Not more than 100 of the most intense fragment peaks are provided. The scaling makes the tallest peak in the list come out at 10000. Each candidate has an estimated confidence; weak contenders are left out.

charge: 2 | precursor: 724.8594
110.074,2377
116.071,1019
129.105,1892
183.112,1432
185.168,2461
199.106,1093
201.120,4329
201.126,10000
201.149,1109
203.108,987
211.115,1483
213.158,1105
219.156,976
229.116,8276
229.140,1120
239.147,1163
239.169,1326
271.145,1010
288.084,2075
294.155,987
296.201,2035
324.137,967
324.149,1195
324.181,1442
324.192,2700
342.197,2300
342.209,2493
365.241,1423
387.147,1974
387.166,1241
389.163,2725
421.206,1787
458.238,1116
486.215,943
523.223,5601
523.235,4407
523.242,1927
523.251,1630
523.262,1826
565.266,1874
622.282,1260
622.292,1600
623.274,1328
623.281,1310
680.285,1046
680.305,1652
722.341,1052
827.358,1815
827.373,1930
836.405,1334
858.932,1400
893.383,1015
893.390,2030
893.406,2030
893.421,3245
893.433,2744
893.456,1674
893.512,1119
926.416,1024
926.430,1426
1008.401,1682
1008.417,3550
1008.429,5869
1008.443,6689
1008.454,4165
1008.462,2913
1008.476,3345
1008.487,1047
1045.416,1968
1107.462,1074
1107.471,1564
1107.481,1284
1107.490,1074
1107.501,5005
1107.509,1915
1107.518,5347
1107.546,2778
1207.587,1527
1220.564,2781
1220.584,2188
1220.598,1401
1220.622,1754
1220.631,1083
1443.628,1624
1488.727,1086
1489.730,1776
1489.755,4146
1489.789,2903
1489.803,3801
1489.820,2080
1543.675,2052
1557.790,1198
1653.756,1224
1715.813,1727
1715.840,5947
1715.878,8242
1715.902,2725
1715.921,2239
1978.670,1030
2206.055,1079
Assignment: EVIVDGDVVHGFY
Confidence: 99%
Modifications: none
Theoretical neutral mass: 1447.6983 Da
Mass error: +4.1 ppm
Explained intensity: 23%
Protein match: Calcium-transporting ATPase type 2C member 1 (ATP2C1, P98194)
Residues the ladder does not order: E1-V2, D7-V8, H10-Y13
Matched peaks: 201.126: a2, 229.116: b2, 1008.443: y9, 523.235: y4, 893.421: y8, 324.192: b3-H2O, 110.074: immonium H, 342.197: b3, 288.084: internal DGD, 1107.509: y10, 523.262: b10-H2O++, 622.292: y5, 1220.598: y11, 836.405: y7, 294.155: internal VHG

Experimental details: Source species: Homo sapiens. Sample conditions: run type: fraction series; strain: IHW09072; material: HLA-homozygous B lymphoblastoid cells; medium: RPMI with 15% fetal bovine serum and sodium pyruvate; extract: HLA-DQ-bound peptides (SPVL3 antibody affinity eluate); fraction: RP-HPLC fraction 23. Enzyme: none (no digestion step). MS instrument: TripleTOF 5600.